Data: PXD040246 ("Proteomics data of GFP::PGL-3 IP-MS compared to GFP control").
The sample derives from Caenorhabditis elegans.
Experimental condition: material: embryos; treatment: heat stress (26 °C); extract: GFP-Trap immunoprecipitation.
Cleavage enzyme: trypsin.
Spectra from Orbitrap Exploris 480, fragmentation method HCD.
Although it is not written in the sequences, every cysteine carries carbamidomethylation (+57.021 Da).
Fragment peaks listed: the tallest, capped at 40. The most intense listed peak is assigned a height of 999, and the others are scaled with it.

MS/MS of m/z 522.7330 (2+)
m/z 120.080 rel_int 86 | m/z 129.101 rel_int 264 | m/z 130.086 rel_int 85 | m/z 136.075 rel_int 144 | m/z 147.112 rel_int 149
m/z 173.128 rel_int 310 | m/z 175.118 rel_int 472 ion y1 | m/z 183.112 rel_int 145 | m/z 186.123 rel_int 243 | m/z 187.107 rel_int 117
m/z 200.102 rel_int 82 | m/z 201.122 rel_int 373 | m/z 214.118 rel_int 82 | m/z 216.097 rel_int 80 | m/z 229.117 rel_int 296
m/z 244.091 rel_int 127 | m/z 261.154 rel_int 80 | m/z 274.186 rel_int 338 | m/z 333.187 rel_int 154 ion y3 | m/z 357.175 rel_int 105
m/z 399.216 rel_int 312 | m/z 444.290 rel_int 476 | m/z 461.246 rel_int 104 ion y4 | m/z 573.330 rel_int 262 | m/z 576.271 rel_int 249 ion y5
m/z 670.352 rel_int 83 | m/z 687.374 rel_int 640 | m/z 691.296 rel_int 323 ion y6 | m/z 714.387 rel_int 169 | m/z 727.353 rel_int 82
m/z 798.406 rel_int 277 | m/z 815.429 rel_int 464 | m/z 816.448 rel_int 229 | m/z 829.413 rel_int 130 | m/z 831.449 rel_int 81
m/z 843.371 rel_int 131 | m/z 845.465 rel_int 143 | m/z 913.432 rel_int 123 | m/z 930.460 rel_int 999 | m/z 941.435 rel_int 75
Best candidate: (pyro)-QELDDQSAR
Conf.: 90%
Competing matches: nothing close
Chemical formula: C41H65N13O19 | Calculated mass: 1043.4520 Da | Cleavages seen: 5 of 8 | Source protein: Spindle-defective protein 5 (spd-5, P91349) | Position in protein: 234-242 | Taxon: Caenorhabditis elegans | Neutral mass: 1043.451 Da